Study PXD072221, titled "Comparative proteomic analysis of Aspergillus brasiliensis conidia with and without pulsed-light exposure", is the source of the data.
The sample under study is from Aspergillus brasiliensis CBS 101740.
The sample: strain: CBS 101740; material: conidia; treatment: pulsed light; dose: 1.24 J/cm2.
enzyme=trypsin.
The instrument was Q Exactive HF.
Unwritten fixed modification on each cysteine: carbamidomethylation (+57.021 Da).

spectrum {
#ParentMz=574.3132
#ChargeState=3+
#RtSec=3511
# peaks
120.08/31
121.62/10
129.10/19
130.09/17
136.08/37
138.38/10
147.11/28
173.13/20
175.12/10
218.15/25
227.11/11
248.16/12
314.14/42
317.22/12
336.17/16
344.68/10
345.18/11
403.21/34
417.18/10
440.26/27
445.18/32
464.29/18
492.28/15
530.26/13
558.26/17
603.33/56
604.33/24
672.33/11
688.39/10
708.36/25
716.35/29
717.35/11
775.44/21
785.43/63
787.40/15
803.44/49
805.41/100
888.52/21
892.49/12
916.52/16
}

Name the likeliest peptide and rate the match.
SRPVYISLPTDMITK 0.99

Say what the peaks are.
129.10 y1-H2O; 130.09 y1-NH3; 136.08 Imm-Y; 147.11 y1; 227.11 b2-NH3; 248.16 y2; 314.14 internal PTD; 403.21 y7 2+; 440.26 b4; 445.18 internal PTDM; 492.28 y4; 558.26 internal PTDMI; 672.33 b12-NH3 2+; 708.36 y6; 775.44 a7; 785.43 b7-H2O; 787.40 y7-H2O; 803.44 b7; 805.41 y7; 888.52 a8; 916.52 b8

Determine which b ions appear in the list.
b4, b7 and b8.

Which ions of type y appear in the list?
y1, y2, y4, y6 and y7.

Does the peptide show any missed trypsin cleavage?
No missed cleavages.